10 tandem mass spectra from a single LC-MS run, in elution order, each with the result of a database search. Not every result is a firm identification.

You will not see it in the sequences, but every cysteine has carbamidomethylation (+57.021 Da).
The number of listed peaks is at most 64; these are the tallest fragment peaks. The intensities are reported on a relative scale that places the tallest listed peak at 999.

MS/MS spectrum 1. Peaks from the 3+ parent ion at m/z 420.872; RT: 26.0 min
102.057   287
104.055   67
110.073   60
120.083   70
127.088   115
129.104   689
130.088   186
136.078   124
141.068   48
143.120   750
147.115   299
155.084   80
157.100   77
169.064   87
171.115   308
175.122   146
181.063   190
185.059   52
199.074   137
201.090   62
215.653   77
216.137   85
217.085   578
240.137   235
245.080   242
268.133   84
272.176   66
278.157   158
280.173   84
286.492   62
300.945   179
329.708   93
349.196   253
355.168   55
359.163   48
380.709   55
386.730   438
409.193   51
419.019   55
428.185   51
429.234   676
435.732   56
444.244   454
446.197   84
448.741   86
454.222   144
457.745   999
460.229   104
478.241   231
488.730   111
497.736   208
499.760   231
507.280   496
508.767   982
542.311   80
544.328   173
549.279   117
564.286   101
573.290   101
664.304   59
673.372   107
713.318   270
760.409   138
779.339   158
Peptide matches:
* DEEDNVEVRR (confidence 99%)
Explained peaks: {"102.06": "Imm-E", "175.12": "y1", "215.65": "y3 2+", "217.09": "a2", "245.08": "b2", "280.17": "y4 2+", "329.71": "y5 2+", "386.73": "y6 2+", "435.73": "y7-NH3 2+", "444.24": "y7 2+", "499.76": "y8-H2O 2+", "508.77": "y8 2+", "542.31": "y4-NH3", "564.29": "y9-H2O 2+", "573.29": "y9 2+"}

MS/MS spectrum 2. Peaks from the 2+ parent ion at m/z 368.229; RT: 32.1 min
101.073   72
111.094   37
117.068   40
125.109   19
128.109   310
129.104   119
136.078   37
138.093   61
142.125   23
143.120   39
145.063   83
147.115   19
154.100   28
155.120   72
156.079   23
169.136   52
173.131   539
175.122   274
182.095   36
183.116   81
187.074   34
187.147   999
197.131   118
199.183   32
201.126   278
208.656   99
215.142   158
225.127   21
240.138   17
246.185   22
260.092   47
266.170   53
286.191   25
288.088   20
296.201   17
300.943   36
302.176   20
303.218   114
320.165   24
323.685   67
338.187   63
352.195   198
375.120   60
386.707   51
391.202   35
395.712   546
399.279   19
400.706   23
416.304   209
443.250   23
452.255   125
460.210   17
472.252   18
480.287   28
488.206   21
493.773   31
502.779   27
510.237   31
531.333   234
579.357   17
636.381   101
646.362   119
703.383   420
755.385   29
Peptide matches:
* VGVYAVK (confidence 90%)
Explained peaks: {"129.10": "a2", "136.08": "Imm-Y", "147.12": "y1", "246.19": "y2", "480.29": "y4", "579.36": "y5", "636.38": "y6"}
Likely co-fragmented peptide: VTLSGDDLKR (3+, m/z 368.55): y1 175.12, b2 201.13, y2 303.22, y3 416.30, y4 531.33, y5 646.36, y6 703.38

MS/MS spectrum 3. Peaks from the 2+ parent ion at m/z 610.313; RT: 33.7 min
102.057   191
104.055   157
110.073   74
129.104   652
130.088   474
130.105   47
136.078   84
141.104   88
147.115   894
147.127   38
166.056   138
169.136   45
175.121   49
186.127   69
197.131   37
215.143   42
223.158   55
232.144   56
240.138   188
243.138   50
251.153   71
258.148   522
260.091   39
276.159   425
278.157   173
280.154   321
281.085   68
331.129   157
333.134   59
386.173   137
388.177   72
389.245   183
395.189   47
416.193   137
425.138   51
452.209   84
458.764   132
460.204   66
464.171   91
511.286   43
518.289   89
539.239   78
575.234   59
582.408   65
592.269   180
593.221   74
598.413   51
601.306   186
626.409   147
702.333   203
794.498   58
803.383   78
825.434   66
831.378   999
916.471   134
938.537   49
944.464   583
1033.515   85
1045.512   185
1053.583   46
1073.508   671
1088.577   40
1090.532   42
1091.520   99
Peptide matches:
* MGDRLEEIEK (confidence 99%)
Explained peaks: {"102.06": "Imm-E", "104.06": "Imm-M", "129.10": "y1-H2O", "130.09": "y1-NH3", "147.12": "y1", "215.14": "internal-LE-CO", "243.14": "internal-LE", "258.15": "y2-H2O", "276.16": "y2", "389.25": "y3", "416.19": "b7 2+", "458.76": "y7 2+", "460.20": "b4", "518.29": "y4", "601.31": "precursor-H2O 2+", "702.33": "b6", "803.38": "a7", "831.38": "b7", "916.47": "a8", "944.46": "b8", "1045.51": "a9", "1073.51": "b9", "1088.58": "y9"}

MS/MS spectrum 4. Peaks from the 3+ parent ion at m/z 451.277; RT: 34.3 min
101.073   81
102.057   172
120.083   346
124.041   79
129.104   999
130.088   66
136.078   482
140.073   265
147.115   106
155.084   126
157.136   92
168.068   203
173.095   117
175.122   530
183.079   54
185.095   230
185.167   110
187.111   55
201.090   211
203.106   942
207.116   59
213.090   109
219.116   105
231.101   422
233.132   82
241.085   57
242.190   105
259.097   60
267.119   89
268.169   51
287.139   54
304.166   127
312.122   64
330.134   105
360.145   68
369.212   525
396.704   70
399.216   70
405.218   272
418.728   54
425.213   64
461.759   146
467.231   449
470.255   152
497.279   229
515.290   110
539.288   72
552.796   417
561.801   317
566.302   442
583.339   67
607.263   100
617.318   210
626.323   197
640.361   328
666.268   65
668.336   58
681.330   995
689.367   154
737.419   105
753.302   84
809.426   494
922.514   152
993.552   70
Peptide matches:
* GQKPVILTPEAAK (confidence 60%)
* another sequence or form (confidence 40%)
Explained peaks: {"130.09": "y1-NH3", "147.12": "y1", "497.28": "y5-H2O", "515.29": "y5"}

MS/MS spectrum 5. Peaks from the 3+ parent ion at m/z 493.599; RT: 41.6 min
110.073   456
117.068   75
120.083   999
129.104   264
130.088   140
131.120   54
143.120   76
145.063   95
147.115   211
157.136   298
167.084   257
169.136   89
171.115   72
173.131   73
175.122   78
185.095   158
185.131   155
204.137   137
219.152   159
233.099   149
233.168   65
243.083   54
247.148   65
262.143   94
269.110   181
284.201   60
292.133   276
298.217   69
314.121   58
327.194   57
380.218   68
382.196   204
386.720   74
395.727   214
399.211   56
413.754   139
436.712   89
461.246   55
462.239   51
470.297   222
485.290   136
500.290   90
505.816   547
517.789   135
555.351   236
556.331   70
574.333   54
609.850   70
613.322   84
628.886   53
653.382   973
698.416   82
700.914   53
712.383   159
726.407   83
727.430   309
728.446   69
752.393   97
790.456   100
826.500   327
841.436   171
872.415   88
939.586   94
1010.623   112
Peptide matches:
* EMAIIMHPAPVNR (confidence 99%)
Explained peaks: {"110.07": "Imm-H", "175.12": "y1", "233.10": "a2", "243.08": "b2-H2O", "298.22": "internal-AII", "314.12": "b3-H2O", "327.19": "y6 2+", "382.20": "internal-IMH", "395.73": "y7 2+", "461.25": "y8 2+", "462.24": "b8 2+", "485.29": "y4", "517.79": "y9 2+", "556.33": "y5", "574.33": "y10 2+", "609.85": "y11 2+", "653.38": "y6"}

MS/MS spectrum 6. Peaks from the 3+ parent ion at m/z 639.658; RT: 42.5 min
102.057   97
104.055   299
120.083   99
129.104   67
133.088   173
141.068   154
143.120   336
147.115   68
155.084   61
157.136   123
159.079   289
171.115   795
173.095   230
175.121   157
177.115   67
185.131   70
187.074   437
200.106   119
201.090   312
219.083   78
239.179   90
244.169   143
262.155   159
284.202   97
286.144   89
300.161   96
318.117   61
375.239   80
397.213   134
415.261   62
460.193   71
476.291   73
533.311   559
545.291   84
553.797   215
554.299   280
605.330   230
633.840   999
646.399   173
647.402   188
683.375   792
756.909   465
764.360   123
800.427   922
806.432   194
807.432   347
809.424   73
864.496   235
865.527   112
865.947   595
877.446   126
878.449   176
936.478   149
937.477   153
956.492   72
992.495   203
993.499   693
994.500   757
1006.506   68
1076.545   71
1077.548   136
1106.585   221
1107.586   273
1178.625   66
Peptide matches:
* GEMSFVGPRPSPLGNESR (confidence 99%)
Explained peaks: {"102.06": "Imm-E", "104.06": "Imm-M", "120.08": "Imm-F", "159.08": "a2", "175.12": "y1", "187.07": "b2", "262.16": "y2", "318.12": "b3", "605.33": "y11 2+", "633.84": "y12 2+", "683.38": "y13 2+", "756.91": "y14 2+", "800.43": "y15 2+", "865.95": "y16 2+", "956.49": "y9"}
Likely co-fragmented peptide: VALGECIGTTVR (2+, m/z 638.35): b2 171.12, b3 284.20, y3 375.24, y4 476.29, y5 533.31, y6 646.40, y7 806.43, y9 992.50

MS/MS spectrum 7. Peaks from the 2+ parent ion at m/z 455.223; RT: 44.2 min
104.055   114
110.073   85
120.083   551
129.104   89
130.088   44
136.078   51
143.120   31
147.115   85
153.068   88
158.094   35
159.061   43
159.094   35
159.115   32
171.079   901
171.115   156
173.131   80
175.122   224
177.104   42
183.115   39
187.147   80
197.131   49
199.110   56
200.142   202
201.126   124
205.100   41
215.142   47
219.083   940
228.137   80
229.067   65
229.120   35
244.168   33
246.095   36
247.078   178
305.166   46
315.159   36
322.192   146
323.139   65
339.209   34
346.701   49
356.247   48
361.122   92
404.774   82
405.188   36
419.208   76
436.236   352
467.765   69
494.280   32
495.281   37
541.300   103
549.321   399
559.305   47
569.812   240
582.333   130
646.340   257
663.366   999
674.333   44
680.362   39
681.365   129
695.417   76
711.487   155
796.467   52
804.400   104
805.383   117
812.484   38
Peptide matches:
* DMNLNFR (confidence 99%)
Explained peaks: {"104.06": "Imm-M", "120.08": "Imm-F", "158.09": "y1-NH3", "175.12": "y1", "200.14": "internal-NL-CO", "219.08": "a2", "228.14": "internal-NL", "229.07": "b2-H2O", "246.10": "internal-MN", "247.08": "b2", "305.17": "y2-NH3", "322.19": "y2", "361.12": "b3", "419.21": "y3-NH3", "436.24": "y3", "549.32": "y4", "646.34": "y5-NH3", "663.37": "y5"}

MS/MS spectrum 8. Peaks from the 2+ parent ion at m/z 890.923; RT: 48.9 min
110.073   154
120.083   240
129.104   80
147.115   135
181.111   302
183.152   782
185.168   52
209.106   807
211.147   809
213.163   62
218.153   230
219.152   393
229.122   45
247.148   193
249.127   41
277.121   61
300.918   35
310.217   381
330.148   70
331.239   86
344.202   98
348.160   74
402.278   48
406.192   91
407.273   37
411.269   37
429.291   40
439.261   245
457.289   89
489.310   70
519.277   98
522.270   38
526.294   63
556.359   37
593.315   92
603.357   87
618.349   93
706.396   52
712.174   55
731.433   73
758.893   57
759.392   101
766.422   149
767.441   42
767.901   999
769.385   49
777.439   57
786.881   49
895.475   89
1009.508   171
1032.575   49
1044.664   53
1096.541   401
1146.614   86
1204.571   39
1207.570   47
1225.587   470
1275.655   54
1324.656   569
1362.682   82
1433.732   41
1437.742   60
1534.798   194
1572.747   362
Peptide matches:
* HAPSSEDVQMYEFLK (confidence 60%)
* another sequence or form (confidence 40%)
Explained peaks: {"110.07": "Imm-H", "120.08": "Imm-F", "129.10": "y1-H2O", "147.12": "y1", "181.11": "a2", "209.11": "b2", "407.27": "y3", "786.88": "y13 2+", "1572.75": "y13"}
Likely co-fragmented peptide: FVPIVESNEYNSAIAK (2+, m/z 890.97): y2 218.15, b2 247.15, y3 331.24, b3 344.20, y4 402.28, b4 457.29, y5 489.31, b5 556.36, y6 603.36, y7 766.42, y9 1009.51, y10 1096.54, y11 1225.59, y12 1324.66, y13 1437.74, y14 1534.80

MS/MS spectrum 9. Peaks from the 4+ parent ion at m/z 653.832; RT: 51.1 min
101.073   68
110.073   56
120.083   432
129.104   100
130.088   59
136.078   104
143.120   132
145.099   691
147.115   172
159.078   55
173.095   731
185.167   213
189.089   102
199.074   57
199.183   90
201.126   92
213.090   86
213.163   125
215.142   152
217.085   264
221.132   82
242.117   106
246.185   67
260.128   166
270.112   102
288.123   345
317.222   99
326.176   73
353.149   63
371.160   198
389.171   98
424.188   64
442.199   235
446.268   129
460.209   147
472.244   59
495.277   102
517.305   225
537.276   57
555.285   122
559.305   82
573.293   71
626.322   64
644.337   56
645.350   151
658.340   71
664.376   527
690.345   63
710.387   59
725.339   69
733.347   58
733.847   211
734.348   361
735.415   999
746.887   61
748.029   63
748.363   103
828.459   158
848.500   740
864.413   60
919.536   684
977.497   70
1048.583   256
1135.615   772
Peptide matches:
* IVASPDFNFELDESKYVYPNHK (confidence 90%)
Explained peaks: {"110.07": "Imm-H", "120.08": "Imm-F", "129.10": "y1-H2O", "130.09": "y1-NH3", "136.08": "Imm-Y", "147.12": "y1", "185.17": "a2", "213.16": "b2", "495.28": "y4", "559.31": "y9-H2O 2+", "658.34": "y5", "690.35": "y11 2+", "746.89": "y12 2+", "748.03": "y18 3+", "748.36": "y18 3+ isotope", "1048.58": "y8", "1135.62": "y9"}
Likely co-fragmented peptide: TASEALAFAEAVK (2+, m/z 654.35): b2 173.10, y2 246.19, b3 260.13, y3 317.22, b4 389.17, y4 446.27, b5 460.21, y5 517.31, b6 573.29, b7 644.34, y6 664.38, y7 735.42, y8 848.50, y9 919.54

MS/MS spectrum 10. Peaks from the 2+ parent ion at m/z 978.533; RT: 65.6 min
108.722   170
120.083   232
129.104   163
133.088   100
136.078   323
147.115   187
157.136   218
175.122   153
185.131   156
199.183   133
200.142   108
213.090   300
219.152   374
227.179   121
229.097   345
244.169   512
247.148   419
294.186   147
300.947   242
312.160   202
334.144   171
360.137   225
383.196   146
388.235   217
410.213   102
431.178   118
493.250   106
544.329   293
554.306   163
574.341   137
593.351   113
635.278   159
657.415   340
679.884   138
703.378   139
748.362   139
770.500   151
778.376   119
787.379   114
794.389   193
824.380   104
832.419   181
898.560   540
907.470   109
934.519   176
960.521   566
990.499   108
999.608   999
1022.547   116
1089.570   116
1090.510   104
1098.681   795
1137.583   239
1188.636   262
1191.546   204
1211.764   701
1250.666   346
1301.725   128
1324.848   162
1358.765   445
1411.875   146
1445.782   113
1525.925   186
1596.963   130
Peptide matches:
* FVYTSPDLVNNIWIFK (confidence 99%)
Explained peaks: {"120.08": "Imm-F", "129.10": "y1-H2O", "136.08": "Imm-Y", "147.12": "y1", "219.15": "a2", "247.15": "b2", "294.19": "y2", "410.21": "b3", "493.25": "b4-H2O", "593.35": "y4", "679.88": "y11 2+", "934.52": "y7", "1022.55": "b9", "1358.77": "y11", "1445.78": "y12"}
Likely co-fragmented peptide: NNMANSLLVTGAILGVNVR (2+, m/z 978.55): y1 175.12, b2 229.10, b3 360.14, y3 388.24, b4 431.18, y5 544.33, y6 657.42, y7 770.50, y9 898.56, y10 999.61, y11 1098.68, y12 1211.76, y13 1324.85, y14 1411.88, y15 1525.93, y16 1596.96

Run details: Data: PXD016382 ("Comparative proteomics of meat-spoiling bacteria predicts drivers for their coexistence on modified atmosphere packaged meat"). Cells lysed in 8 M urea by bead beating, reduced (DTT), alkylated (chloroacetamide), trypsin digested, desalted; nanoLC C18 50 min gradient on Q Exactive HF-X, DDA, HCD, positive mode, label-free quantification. Digested with trypsin. Run on Q Exactive HF-X, fragmented with HCD.